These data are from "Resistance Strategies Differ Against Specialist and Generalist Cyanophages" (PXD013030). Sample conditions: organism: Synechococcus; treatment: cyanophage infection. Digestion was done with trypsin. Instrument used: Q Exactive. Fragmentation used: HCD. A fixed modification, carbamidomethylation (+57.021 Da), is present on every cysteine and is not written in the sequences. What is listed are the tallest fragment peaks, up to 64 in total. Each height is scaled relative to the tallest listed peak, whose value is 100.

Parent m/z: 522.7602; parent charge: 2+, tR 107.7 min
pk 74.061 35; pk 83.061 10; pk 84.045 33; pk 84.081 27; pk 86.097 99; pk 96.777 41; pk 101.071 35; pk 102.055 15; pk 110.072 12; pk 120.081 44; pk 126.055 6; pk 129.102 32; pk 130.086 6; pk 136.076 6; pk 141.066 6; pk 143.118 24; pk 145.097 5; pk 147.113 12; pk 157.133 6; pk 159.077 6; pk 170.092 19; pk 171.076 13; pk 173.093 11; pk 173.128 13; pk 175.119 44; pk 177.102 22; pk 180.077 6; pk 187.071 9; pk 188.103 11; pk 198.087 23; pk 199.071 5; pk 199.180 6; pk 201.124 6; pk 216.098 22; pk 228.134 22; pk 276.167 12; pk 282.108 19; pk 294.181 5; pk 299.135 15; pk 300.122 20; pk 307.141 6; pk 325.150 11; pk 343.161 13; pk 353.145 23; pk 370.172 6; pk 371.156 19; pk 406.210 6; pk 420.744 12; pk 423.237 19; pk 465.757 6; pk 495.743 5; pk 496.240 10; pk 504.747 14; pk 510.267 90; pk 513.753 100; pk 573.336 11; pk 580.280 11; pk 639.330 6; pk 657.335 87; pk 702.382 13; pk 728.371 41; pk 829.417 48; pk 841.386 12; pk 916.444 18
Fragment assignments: y(1) +R (175.119), y(2) +T (276.167), y(3) +F (423.237), y(4) +S (510.267), y(5) +F (657.335), y(6) +A (728.371), y(7) +T (829.417), y(8) +S (916.444), b(2) +QS (216.098), y(3)-NH3 (406.210), y(5)-H2O (639.330), b(2)-H2O (198.087), b(2)-NH3 (199.071), b(3)-H2O (299.135), b(3)-NH3 (300.122), b(4)-H2O (370.172), b(4)-NH3 (371.156), a(1) (101.071), a(2) (188.103), parent-H2O++ (513.753), int TA-CO (145.097), int TA (173.093), immonium T (74.061), immonium Q-NH3 (84.045), immonium F (120.081)
Likeliest peptide: QSTAFSFTR
Match confidence: 0.99
Mods: none
Precursor mass error: +2.1 ppm
Intensity explained: 56%
Neutral mass: 1043.506 Da
Order not fixed by the main ion series: none